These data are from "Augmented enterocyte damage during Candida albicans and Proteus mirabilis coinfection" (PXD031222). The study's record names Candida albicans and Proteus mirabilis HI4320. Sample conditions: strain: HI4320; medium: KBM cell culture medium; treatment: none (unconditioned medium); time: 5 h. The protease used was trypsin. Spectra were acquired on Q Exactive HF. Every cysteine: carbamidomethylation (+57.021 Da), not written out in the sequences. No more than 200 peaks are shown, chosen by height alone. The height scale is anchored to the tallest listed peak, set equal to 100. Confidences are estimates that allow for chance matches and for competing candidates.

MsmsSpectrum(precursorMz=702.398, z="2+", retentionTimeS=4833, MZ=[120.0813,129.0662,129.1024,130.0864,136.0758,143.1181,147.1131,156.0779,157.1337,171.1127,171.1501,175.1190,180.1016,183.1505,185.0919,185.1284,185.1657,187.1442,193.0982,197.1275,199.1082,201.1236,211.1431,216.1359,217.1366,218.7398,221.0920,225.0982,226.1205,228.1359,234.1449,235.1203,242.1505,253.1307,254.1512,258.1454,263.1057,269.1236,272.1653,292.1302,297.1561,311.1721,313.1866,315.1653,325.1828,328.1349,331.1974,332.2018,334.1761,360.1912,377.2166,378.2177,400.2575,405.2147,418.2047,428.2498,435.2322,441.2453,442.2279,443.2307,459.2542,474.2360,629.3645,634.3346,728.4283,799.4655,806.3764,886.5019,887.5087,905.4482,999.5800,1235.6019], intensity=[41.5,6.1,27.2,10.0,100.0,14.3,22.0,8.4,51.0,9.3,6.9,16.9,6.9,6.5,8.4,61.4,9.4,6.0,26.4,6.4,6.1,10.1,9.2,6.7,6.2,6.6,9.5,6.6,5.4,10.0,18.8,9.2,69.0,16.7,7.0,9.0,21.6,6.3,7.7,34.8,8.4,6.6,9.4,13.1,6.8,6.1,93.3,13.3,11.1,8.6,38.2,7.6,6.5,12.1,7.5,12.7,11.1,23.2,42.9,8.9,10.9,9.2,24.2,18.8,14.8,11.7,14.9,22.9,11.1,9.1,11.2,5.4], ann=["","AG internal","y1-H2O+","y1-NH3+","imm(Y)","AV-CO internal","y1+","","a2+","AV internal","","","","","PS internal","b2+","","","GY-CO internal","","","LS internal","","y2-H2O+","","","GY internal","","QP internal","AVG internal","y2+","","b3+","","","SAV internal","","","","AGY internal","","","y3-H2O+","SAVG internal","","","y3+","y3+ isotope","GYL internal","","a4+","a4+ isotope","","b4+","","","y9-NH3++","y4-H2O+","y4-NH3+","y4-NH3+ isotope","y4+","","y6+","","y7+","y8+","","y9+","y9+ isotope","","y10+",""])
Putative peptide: IAGYLSAVGIQPSK
Match confidence: 99%
PTMs: none
Explained intensity: 73%
From protein: Plasmid-related membrane protein (PMI2454, B4EWS1)
Protein positions: 61-74
Species: Proteus mirabilis
Precursor neutral mass: 1402.781 Da
Order not fixed by the main ion series: I1-A2, G9-I10